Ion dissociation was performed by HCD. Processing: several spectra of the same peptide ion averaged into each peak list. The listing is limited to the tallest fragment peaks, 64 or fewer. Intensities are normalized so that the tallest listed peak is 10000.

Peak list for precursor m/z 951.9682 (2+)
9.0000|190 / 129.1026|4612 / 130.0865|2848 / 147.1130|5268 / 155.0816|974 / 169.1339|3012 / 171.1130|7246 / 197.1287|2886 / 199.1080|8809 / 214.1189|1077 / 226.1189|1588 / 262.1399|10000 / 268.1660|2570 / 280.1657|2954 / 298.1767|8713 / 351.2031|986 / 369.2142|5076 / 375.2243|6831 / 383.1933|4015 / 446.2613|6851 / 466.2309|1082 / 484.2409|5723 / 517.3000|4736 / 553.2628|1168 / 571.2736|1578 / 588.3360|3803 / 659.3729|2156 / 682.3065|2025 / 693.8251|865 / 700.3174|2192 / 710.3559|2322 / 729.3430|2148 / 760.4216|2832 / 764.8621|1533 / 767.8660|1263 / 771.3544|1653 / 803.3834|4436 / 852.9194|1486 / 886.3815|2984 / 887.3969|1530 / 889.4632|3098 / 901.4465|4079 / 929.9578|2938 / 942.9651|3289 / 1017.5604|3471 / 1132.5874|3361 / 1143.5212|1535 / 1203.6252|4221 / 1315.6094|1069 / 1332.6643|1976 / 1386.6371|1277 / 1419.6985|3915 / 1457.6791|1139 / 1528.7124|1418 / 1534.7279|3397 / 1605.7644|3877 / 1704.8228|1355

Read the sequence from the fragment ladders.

With m/z 951.9682 and charge 2+, the precursor has a neutral mass of 1901.922 Da.

We read the y series from the C-terminus, starting from water plus a proton (19.018):
y1 147.1130: +128.0952 = K
y2 262.1399: +115.0269 = D
y3 375.2243: +113.0844 = L/I
y4 446.2613: +71.0370 = A
y5 517.3000: +71.0387 = A
y6 588.3360: +71.0360 = A
y7 659.3729: +71.0369 = A
y8 760.4216: +101.0487 = T
y9 889.4632: +129.0416 = E
y10 1017.5604: +128.0972 = K
y11 1132.5874: +115.0270 = D
y12 1203.6252: +71.0378 = A
y13 1332.6643: +129.0391 = E
y14 1419.6985: +87.0342 = S
y15 1534.7279: +115.0294 = D
y16 1605.7644: +71.0365 = A
y17 1704.8228: +99.0584 = V
From: last y ion; to: whole peptide (MH+); difference: 198.11 = a gap that could be P + T

b ions, from the N-terminus, starting at a proton (1.007):
b2 199.1080: +198.1007 = a gap that could be P + T
b3 298.1767: +99.0687 = V
b4 369.2142: +71.0375 = A
b5 484.2409: +115.0267 = D
b6 571.2736: +87.0327 = S
b7 700.3174: +129.0438 = E
b8 771.3544: +71.0370 = A
b9 886.3815: +115.0271 = D
b11 1143.5212: +257.1397 = a gap that could be E + K, or R + T
b13 1315.6094: +172.0882 = a gap that could be A + T
b14 1386.6371: +71.0277 = A
b15 1457.6791: +71.0420 = A
b16 1528.7124: +71.0333 = A
Difference between MH+ less water and the last b ion: 356.21 = an open gap

Putting the steps together: [198.1007 Da]VADSEADKETAAAALDK. This is not a full sequence. Each L may be isoleucine.

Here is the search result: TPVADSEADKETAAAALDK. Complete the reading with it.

198.1007: TP, 198.100 by calculation
Calculated mass 1901.922 Da; observed 1901.922 Da.

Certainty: near certain, 99%
Annotation: 147.11 -> y1, 262.14 -> y2, 375.22 -> y3, 446.26 -> y4, 517.30 -> y5, 588.34 -> y6, 659.37 -> y7, 760.42 -> y8, 889.46 -> y9, 1017.56 -> y10, 1132.59 -> y11, 1203.63 -> y12, 1332.66 -> y13, 1419.70 -> y14, 710.36 -> y14++, 1534.73 -> y15, 767.87 -> y15++, 1605.76 -> y16, 803.38 -> y16++, 1704.82 -> y17, 852.92 -> y17++, 901.45 -> y18++, 199.11 -> b2, 298.18 -> b3, 369.21 -> b4, 484.24 -> b5, 571.27 -> b6, 700.32 -> b7, 771.35 -> b8, 886.38 -> b9, 1143.52 -> b11, 1315.61 -> b13, 1386.64 -> b14, 693.83 -> b14++, 1457.68 -> b15, 729.34 -> b15++, 1528.71 -> b16, 764.86 -> b16++, 129.10 -> y1-H2O, 130.09 -> y1-NH3, 280.17 -> b3-H2O, 351.20 -> b4-H2O, 466.23 -> b5-H2O, 553.26 -> b6-H2O, 682.31 -> b7-H2O, 171.11 -> a2, 942.97 -> prec-H2O++, 169.13 -> int PV-CO, 197.13 -> int PV, 214.12 -> int AAA, 268.17 -> int PVA, 383.19 -> int PVAD, 887.40 -> b9 isotope